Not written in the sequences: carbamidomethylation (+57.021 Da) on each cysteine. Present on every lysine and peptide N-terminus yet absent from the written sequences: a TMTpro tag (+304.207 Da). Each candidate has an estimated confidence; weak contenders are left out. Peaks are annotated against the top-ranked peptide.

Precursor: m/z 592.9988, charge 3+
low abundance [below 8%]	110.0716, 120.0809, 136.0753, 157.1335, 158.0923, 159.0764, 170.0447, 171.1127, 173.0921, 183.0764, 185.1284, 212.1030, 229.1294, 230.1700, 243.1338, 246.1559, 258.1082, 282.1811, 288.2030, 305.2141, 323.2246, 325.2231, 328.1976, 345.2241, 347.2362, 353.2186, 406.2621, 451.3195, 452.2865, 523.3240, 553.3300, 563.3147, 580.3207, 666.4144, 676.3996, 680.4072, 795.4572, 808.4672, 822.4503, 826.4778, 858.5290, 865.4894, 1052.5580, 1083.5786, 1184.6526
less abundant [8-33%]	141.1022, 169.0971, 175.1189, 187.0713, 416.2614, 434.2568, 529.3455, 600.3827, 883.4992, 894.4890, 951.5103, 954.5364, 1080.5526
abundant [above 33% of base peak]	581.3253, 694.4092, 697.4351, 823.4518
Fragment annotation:
m/z 175.1189: y1
m/z 246.1559: y2
m/z 345.2241: y3
m/z 416.2614: y4
m/z 529.3455: y5
m/z 600.3827: y6
m/z 697.4351: y7
m/z 826.4778: y8
m/z 883.4992: y9
m/z 954.5364: y10
m/z 1083.5786: y11
m/z 434.2568: b1
m/z 581.3253: b2
m/z 694.4092: b3
m/z 823.4518: b4
m/z 894.4890: b5
m/z 951.5103: b6
m/z 1080.5526: b7
m/z 158.0923: y1-NH3
m/z 229.1294: y2-NH3
m/z 328.1976: y3-NH3
m/z 680.4072: y7-NH3
m/z 808.4672: y8-H2O
m/z 865.4894: y9-H2O
m/z 563.3147: b2-H2O
m/z 676.3996: b3-H2O
m/z 406.2621: a1
m/z 553.3300: a2
m/z 666.4144: a3
m/z 795.4572: a4
m/z 1052.5580: a7
m/z 141.1022: int PA-CO
m/z 157.1335: int AL-CO
m/z 159.0764: int GE-CO
m/z 169.0971: int PA
m/z 171.1127: int AV
m/z 185.1284: int AL
m/z 187.0713: int GE
m/z 243.1338: int LE
m/z 258.1082: int EAG
m/z 282.1811: int PAL
m/z 353.2186: int PALA
m/z 452.2865: int PALAV
m/z 523.3240: int PALAVA
m/z 120.0809: F immonium
m/z 305.2141: intact tag
Best candidate: EFLEAGEPALAVAR
Conf.: 0.99
Calculated monoisotopic mass: 1775.9742 Da | Precursor mass error: +0.2 ppm | Share of listed intensity explained: 94% | Backbone bonds with an ion: 13 of 13 | From protein: Fumarylacetoacetate hydrolase domain-containing protein 2-like (LOC103058553, A0A9F2WFC6)

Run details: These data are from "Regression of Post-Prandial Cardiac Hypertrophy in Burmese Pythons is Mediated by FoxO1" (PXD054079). The sample under study is from Python bivittatus. Sample details: material: heart ventricle tissue; mixed: pooled feeding timepoints (TMT multiplex). The digestion used trypsin. Instrument for these spectra: Q Exactive HF-X. Fragment peaks have been charge-reduced to 1+ wherever their charge could be determined.